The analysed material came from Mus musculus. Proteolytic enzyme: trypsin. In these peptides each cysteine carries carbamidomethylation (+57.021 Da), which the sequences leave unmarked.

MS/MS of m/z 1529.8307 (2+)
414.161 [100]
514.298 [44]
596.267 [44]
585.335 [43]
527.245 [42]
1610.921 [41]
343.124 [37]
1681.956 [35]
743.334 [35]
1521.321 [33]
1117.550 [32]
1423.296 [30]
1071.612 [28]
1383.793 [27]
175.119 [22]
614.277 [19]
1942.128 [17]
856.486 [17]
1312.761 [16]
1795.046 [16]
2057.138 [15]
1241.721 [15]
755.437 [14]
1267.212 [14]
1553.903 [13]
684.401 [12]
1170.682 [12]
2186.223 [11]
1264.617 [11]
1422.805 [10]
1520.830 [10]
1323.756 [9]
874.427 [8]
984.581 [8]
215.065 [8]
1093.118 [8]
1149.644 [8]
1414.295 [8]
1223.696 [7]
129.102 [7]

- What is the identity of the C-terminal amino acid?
  Arginine [R].

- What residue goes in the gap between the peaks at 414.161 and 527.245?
  The observed gap, 113.084, agrees with the residue mass of leucine or isoleucine (L/I), 113.084.

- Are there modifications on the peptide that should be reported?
  Yes. Mods: acetylation on the N-terminus.

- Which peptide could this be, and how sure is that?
  [+42.0106]-GDQALSFLKDFLAGGIAAAVSKTAVAPIER (0.99)

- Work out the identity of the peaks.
  175.119: y1
215.065: b2
343.124: b3
414.161: b4
514.298: y4
527.245: b5
585.335: y5
596.267: b6-H2O
614.277: b6
684.401: y6
743.334: b7-H2O
755.437: y7
856.486: y8
874.427: b8
984.581: y9
1071.612: y10
1093.118: y22^2
1117.550: b10
1170.682: y11
1223.696: y12-H2O
1241.721: y12
1264.617: b11
1312.761: y13
1383.793: y14
1414.295: y28-NH3^2
1422.805: y28^2
1423.296: y28^2 13C
1520.830: parent-H2O^2
1521.321: parent-NH3^2
1553.903: y16
1610.921: y17
1681.956: y18
1795.046: y19
2057.138: y21

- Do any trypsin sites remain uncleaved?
  Cleavage was missed after K9 and K22, for a total of 2.

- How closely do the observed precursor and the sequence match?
  That is an error of -1.0 ppm, since the calculated m/z is 1529.8322.

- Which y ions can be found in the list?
  y1, y4, y5, y6, y7, y8, y9, y10, y11, y12, y13, y14, y16, y17, y18, y19, y21, y22 and y28.